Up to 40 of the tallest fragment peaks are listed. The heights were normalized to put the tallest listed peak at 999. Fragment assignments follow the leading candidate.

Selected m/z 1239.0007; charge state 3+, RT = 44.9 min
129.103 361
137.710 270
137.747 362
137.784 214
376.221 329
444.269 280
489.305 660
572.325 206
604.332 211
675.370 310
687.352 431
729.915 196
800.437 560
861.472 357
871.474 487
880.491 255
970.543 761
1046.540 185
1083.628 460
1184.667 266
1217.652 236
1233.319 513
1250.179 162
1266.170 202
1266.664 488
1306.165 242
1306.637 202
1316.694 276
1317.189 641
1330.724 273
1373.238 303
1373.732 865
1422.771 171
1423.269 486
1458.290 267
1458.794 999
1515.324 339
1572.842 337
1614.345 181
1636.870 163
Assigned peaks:
- y4, 376.221
- y5 +L, 489.305
- y6 +D, 604.332
- y7 +A, 675.370
- y9 +SV, 861.472
- y12 +ENI, 1217.652
- y13 +L, 1330.724
- y14++ +K, 729.915
- y17++ +MGI, 880.491
- y25++, 1266.170
- y26++ +T, 1316.694
- y27++ +L, 1373.238
- y28++ +V, 1422.771
- y29++ +A, 1458.290
- b4, 444.269
- b5 +Q, 572.325
- b6 +D, 687.352
- b7 +I, 800.437
- b8 +A, 871.474
- b9 +V, 970.543
- b10 +L, 1083.628
- b11 +T, 1184.667
- y1-H2O, 129.103
- p-NH3+++, 1233.319
- y25++ M+1, 1266.664
- y26++ M+1, 1317.189
- y27++ M+1, 1373.732
- y28++ M+1, 1423.269
Best candidate: KAMLQDIAVLTGGQVVSEDMGIKLENISVADLGTAK
Est. probability: 90%
Modifications: none
Intensity explained: 75%
Protein match: Chaperonin GroEL (groEL, Q72AL6)
Location: 286-321
Species: Nitratidesulfovibrio vulgaris
Observed mass: 3713.980 Da
Order not shown by the fragments: K1-L4, G12-D19, M20-I22, E25-I27, S28-V29, G33-K36

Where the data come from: Species in the dataset: Nitratidesulfovibrio vulgaris str. Hildenborough and Methanococcus maripaludis S2. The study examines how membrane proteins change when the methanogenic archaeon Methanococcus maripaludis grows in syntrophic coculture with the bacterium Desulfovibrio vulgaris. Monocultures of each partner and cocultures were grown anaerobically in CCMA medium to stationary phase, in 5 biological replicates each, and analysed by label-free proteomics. Recorded for this sample: material: whole cells; medium: CCMA medium, anaerobic, 37 °C; time: stationary phase. enzyme=trypsin. These are HCD spectra acquired on Orbitrap Exploris 480.